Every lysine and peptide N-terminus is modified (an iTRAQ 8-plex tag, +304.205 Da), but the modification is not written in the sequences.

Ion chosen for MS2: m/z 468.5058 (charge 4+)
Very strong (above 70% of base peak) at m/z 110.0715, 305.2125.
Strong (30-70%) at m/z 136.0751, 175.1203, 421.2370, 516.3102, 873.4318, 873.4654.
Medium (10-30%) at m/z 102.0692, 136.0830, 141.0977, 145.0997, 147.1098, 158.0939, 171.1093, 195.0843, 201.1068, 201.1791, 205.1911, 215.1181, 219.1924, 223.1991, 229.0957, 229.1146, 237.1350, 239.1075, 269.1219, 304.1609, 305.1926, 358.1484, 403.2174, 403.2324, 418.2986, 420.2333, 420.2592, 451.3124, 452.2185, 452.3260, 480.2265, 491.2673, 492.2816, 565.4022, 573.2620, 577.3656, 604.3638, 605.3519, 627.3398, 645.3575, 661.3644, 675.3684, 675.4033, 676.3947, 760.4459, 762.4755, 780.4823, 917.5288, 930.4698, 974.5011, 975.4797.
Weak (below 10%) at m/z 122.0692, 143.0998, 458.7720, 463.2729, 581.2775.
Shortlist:
* IGGEVHTPMEIVER (prob. 0.99)
Elemental formula: C74[13C]7H135N22[15N]O25S | Monoisotopic mass: 1869.9925 Da | Error: +0.8 ppm | Matched intensity: 37% | Precursor neutral mass: 1869.994 Da
Peak annotations: 110.0715: imm. H, 158.0939: y1-NH3, 175.1203: y1, 304.1609: y2, 305.2125: intact tag, 358.1484: int PME, 403.2324: y3, 418.2986: b1, 516.3102: y4, 627.3398: y5-H2O, 645.3575: y5, 661.3644: b4, 760.4459: b5, 873.4654: y7, 974.5011: y8

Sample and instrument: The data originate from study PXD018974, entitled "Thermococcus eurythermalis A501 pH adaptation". Derived from Thermococcus eurythermalis. The proteome of the piezophilic hyperthermophilic archaeon Thermococcus eurythermalis A501 was profiled to study cross-stress adaptation. This dataset covers pH adaptation: cells grown at low pH (pH 4) or high pH (pH 9), compared with optimal conditions (85°C, pH 7, 2.3% NaCl), with four replicate cultures per condition quantified by 8-plex iTRAQ. Sample conditions: strain: A501; material: cells; medium: Thermococcales rich medium; time: mid-exponential phase; mixed conditions: pH 4, pH 7 (control), pH 9; genome: CP008887-CP008888. The digesting enzyme was trypsin. MS used: TripleTOF 5600.